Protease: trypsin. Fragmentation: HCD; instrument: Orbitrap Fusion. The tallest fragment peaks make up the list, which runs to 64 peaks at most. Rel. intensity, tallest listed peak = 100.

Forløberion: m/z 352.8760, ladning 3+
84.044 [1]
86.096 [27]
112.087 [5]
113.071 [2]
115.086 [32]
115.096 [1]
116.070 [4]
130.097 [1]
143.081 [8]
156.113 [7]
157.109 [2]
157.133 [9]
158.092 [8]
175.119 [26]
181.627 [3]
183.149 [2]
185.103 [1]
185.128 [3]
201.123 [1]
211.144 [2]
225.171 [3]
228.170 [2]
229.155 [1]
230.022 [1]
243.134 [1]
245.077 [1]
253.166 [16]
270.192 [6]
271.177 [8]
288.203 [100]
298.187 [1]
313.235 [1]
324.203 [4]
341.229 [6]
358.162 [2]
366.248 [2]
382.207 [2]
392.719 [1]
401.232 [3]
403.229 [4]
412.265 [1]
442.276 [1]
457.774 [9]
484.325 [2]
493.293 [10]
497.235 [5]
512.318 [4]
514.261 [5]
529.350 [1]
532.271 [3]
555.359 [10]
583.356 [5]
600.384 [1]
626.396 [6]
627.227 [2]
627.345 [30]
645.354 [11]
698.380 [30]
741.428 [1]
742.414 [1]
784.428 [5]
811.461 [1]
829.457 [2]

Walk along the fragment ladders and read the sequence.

Precursor m/z 352.8760 at 3+ works out to 1055.606 Da neutral mass.

The y ions, taken from the C-terminus, build up from water plus a proton (19.018):
y1 175.119: +156.101 = R
y2 288.203: +113.084 = L/I
y3 403.229: +115.026 = D
y4 532.271: +129.042 = E
y5 645.354: +113.083 = L/I
Subtracting the last y ion from MH+: 411.26 = an unread stretch

b series, N-terminal residue first, counted from a proton (1.007):
b2 143.081: +142.074 = perhaps A + A
b4 412.265: +269.184 = a gap consistent with L/I + R

These singly charged ions give only part of the sequence: [142.074][269.184]LEDLR. L = Leu or Ile.

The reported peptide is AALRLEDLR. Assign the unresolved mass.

142.074 = AA (calculated 142.074)
269.184 = LR (calculated 269.185)
Its calculated mass is 1055.609 Da, and the precursor gives 1055.606.

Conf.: 0.99
Fragment assignments:
- Imm-E-H2O, 84.044
- Imm-L/I, 86.096
- Imm-R-NH3, 112.087
- a2, 115.086
- b2, 143.081
- y1-H2O, 157.109
- AL-CO internal, 157.133
- y1-NH3, 158.092
- y1, 175.119
- AL internal, 185.128
- a3, 228.170
- LE internal, 243.134
- ED internal, 245.077
- y2-H2O, 270.192
- y2-NH3, 271.177
- y2, 288.203
- ALR internal, 341.229
- LED internal, 358.162
- y6-NH3(2+), 392.719
- y6(2+), 401.232
- y3, 403.229
- b4, 412.265
- y7(2+), 457.774
- y8(2+), 493.293
- LRLE internal, 512.318
- y4-H2O, 514.261
- y4, 532.271
- y5-H2O, 627.345
- y5, 645.354
- y6-NH3, 784.428